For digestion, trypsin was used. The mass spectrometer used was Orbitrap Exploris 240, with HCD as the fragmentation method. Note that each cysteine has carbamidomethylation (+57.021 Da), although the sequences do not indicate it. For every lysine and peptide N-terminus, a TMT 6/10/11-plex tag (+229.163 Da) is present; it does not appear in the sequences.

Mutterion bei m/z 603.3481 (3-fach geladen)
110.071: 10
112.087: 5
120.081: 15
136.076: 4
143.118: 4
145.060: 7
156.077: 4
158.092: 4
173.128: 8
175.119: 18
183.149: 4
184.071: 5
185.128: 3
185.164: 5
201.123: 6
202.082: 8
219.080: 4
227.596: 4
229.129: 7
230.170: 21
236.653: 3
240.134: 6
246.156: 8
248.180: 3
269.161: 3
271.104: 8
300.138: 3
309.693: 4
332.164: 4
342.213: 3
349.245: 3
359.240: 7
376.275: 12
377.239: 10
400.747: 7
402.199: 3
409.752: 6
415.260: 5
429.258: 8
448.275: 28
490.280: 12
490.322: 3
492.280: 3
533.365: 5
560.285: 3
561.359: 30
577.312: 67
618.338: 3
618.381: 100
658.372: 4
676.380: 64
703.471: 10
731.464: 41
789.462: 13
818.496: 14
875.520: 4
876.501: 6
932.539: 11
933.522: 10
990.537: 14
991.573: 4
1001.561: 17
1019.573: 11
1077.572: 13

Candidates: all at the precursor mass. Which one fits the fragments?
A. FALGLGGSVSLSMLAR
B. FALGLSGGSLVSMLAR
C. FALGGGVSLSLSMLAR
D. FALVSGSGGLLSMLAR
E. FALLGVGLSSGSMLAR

Choose B, FALGLSGGSLVSMLAR.

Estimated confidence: almost certain, 99%
Labelled peaks: 175.119 y1, 246.156 y2, 359.240 y3, 490.280 y4, 577.312 y5, 676.380 y6, 789.462 y7, 876.501 y8, 933.522 y9, 990.537 y10, 1077.572 y11, 377.239 b1, 448.275 b2, 561.359 b3, 618.381 b4, 731.464 b5, 818.496 b6, 875.520 b7, 932.539 b8, 1019.573 b9, 158.092 y1-NH3, 229.129 y2-NH3, 342.213 y3-NH3, 560.285 y5-NH3, 658.372 y6-H2O, 1001.561 b9-H2O, 349.245 a1, 533.365 a3, 703.471 a5, 991.573 a9, 145.060 int SG, 173.128 int LS-CO, 184.071 int SGG-H2O, 185.128 int AL, 201.123 int LS, 202.082 int SGG, 219.080 int SM, 332.164 int SML, 112.087 imm R-NH3, 120.081 imm F, 230.170 cleaved tag